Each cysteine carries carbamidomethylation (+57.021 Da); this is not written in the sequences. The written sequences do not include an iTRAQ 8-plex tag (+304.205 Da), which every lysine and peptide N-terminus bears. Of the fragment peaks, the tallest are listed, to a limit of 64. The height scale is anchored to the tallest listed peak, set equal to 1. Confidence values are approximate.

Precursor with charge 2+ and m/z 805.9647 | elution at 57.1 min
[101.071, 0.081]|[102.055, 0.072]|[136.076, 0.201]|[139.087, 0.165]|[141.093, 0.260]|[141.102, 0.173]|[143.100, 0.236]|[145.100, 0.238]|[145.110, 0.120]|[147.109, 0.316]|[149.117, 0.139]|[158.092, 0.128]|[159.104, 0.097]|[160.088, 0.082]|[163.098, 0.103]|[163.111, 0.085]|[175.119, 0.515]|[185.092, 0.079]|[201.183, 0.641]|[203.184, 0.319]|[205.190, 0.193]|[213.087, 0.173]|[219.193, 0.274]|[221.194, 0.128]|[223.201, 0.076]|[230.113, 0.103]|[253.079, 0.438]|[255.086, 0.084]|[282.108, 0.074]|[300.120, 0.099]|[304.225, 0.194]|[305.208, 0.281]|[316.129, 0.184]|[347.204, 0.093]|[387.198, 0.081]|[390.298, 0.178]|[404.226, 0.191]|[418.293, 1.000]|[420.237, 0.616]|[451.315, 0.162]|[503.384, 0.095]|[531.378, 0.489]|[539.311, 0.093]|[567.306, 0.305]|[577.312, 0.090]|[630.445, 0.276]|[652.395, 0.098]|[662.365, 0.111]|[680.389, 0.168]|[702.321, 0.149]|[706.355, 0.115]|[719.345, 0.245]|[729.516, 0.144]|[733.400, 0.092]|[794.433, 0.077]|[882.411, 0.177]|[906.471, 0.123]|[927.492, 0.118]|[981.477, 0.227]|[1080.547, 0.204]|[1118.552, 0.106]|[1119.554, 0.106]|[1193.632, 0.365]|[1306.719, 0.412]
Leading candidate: LLVVYPW[Dioxidation]TQR (good, 90%)
PTMs: dioxidation on W7 | Formula: C69[13C]7H119N18[15N]O19 | Calculated mass: 1609.9135 Da | Error: +0.8 ppm | Matched intensity: 36% | Bond coverage: 7 of 9 | Observed mass: 1609.915 Da | Residues whose order the peaks leave open: P6-W7, T8-Q9
Assignments: Imm-Q = 101.071, Imm-Y = 136.076, y(1)-NH3 = 158.092, y(1) = 175.119, y(3)-NH3 = 387.198, a(1) = 390.298, y(3) = 404.226, b(1) = 418.293, a(2) = 503.384, b(2) = 531.378, b(3) = 630.445, y(5)-NH3 = 702.321, y(5) = 719.345, b(4) = 729.516, y(6) = 882.411, y(7) = 981.477, y(8) = 1080.547, y(9) = 1193.632

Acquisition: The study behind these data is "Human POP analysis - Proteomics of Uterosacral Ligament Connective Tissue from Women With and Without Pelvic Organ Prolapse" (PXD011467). Sample: Homo sapiens. Sample conditions: material: uterosacral ligament connective tissue. The peptides come from proteins digested with trypsin. Instrument used: Q Exactive.